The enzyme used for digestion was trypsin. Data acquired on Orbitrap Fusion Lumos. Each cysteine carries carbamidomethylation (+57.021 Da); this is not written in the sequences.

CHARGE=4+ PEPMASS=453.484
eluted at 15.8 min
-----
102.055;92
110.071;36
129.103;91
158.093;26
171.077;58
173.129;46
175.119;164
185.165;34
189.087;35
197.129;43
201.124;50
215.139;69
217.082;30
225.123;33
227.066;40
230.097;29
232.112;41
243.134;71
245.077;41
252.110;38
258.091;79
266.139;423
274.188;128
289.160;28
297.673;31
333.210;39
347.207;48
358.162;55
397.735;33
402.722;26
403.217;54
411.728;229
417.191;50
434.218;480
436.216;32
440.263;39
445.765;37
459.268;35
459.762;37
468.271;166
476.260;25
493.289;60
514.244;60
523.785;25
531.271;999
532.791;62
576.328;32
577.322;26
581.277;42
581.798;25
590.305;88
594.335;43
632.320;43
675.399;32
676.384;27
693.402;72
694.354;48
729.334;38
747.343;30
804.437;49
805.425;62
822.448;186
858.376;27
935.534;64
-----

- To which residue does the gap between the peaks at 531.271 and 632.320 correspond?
  They sit 101.049 apart, and that matches threonine (T) (residue mass 101.048).

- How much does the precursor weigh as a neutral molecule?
  1809.907 Da, which is the difference m/z − 1.00728 multiplied by 4.

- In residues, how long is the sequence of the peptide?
  Residues: 15.

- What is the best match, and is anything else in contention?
  #1 KINHTVELEDTPCVR [very high]

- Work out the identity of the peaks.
  E immonium at 102.055, H immonium at 110.071, y1-NH3 at 158.093, TV-CO internal at 173.129, y1 at 175.119, DT-CO internal at 189.087, TV internal at 201.124, EL-CO internal at 215.139, DT internal at 217.082, EL-H2O internal at 225.123, ED-H2O internal at 227.066, PC-CO internal at 230.097, EL internal at 243.134, ED internal at 245.077, NH internal at 252.110, PC internal at 258.091, y4²⁺ at 266.139, y2 at 274.188, b5-NH3²⁺ at 289.160, b5²⁺ at 297.673, b6²⁺ at 347.207, LED internal at 358.162, b7-H2O²⁺ at 402.722, b7-NH3²⁺ at 403.217, b7²⁺ at 411.728, y3-NH3 at 417.191, y3 at 434.218, b8-H2O²⁺ at 459.268, b8²⁺ at 468.271, b4-NH3 at 476.260, b4 at 493.289, y4-NH3 at 514.244, b9-H2O²⁺ at 523.785, y4 at 531.271, b9²⁺ at 532.791, b5-H2O at 576.328, b10²⁺ at 590.305, b5 at 594.335, y5 at 632.320, b6-H2O at 675.399, b6-NH3 at 676.384, b6 at 693.402, y6-H2O at 729.334, y6 at 747.343, b7-H2O at 804.437, b7-NH3 at 805.425, b7 at 822.448, y7-H2O at 858.376, b8 at 935.534